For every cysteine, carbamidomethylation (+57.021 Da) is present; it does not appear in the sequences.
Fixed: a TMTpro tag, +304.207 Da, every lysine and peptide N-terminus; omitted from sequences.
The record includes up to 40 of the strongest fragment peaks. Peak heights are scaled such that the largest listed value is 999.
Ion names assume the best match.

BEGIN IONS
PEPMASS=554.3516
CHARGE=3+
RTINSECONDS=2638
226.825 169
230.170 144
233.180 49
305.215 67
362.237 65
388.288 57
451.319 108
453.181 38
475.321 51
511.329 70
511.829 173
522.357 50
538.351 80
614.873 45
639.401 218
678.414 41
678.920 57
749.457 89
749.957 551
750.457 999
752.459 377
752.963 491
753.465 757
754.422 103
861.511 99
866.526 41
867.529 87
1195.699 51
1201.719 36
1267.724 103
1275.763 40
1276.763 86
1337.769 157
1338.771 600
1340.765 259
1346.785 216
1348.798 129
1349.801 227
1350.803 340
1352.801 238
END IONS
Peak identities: 451.319 is y(1) +K; 538.351 is y(2) +S; 639.401 is y(3) +T; 754.422 is y(4) +D; 362.237 is b(1) +G; 475.321 is b(2) +L; 511.829 is b(4)(2+) +KD; 305.215 is tag ion
ID: GLKDTSK - 0.90
PTMs: only the fixed ones
Calculated mass: 1660.0341 Da
Error: -0.7 ppm
Explained intensity: 11%
Bonds covered: 6 of 6
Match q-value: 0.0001

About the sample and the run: The enzyme used for digestion was trypsin. Instrument used: Orbitrap Fusion Lumos.